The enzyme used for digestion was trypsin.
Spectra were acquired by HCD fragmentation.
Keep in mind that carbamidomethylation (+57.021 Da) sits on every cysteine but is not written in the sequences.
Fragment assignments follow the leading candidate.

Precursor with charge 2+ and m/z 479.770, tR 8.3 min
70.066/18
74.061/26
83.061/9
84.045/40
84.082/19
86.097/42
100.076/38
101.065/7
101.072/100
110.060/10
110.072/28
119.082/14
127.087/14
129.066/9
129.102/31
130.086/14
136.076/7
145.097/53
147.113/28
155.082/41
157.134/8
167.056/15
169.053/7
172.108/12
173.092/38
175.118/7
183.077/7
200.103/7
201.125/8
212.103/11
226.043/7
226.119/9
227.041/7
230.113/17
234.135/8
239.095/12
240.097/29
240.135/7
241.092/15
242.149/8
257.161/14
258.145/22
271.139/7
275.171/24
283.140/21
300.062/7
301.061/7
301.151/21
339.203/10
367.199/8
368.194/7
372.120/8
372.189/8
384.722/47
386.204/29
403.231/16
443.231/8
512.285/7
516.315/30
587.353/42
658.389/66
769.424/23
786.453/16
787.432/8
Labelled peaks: [(74.061, "imm. T"), (84.045, "imm. Q-NH3"), (84.082, "imm. K-NH3"), (86.097, "imm. L/I"), (101.072, "imm. Q"), (129.102, "y1-H2O"), (130.086, "y1-NH3"), (145.097, "a2"), (147.113, "y1"), (155.082, "b2-H2O"), (172.108, "int(QA-CO)"), (173.092, "b2"), (200.103, "int(QA)"), (212.103, "int(TQ-H2O)"), (230.113, "int(TQ)"), (242.149, "int(LQ)"), (257.161, "y2-H2O"), (258.145, "y2-NH3"), (271.139, "int(QAA)"), (275.171, "y2"), (283.140, "b3-H2O"), (301.151, "b3"), (372.189, "b4"), (386.204, "y3-NH3"), (403.231, "y3"), (516.315, "y4"), (587.353, "y5"), (658.389, "y6"), (769.424, "y7-NH3"), (786.453, "y7")]
Peptide call: ATQAALQQK, 99%
Monoisotopic mass: 957.5243 Da | Intensity explained: 67% | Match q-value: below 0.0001 | Measured neutral mass: 957.525 Da